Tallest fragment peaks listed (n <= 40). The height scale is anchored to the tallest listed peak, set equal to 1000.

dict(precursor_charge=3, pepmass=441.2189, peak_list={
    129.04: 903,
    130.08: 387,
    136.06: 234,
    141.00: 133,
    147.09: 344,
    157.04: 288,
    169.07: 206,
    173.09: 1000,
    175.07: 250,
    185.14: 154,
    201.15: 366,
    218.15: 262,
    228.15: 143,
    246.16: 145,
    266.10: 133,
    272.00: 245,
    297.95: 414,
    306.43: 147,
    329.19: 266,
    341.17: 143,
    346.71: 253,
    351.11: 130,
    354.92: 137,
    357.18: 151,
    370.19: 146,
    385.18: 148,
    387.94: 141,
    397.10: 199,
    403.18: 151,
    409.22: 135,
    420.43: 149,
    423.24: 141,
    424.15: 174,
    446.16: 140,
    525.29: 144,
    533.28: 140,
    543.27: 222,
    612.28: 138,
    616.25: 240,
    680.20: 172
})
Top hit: SPVEAKS[Phospho]PAEVK
How sure: 25%
Also possible: SPAEVKS[Phospho]PVEAK, 25%; SPAEVKS[Phospho]PAEVK, 20%; something else, 30%
The fragments do not clearly separate these candidates.
Precursor neutral mass: 1320.635 Da
Matched peaks, taking the likeliest candidate: 129.04 is y1-H2O; 147.09 is y1; 157.04 is a2; 185.14 is b2; 228.15 is y2-H2O; 246.16 is y2; 266.10 is b3-H2O; 357.18 is y3-H2O; 446.16 is y4; 525.29 is y5-H2O; 543.27 is y5; 612.28 is b6

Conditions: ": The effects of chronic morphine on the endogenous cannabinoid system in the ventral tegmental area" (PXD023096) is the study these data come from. Source organism: Rattus norvegicus. Ventral tegmental area tissue was lysed in RIPA buffer; 100 µg protein was run on SDS-PAGE, each lane cut into 7 slices, in-gel trypsin digested and C18 desalted. NanoLC-ESI-MS/MS in positive mode on an Orbitrap Fusion Lumos; label-free quantification in Progenesis QI. The sample: strain: Sprague Dawley; material: ventral tegmental area tissue; extract: RIPA lysate, SDS-PAGE in-gel trypsin digest. The instrument was Orbitrap Fusion Lumos. The fragment scans are low resolution (about ±0.5 m/z).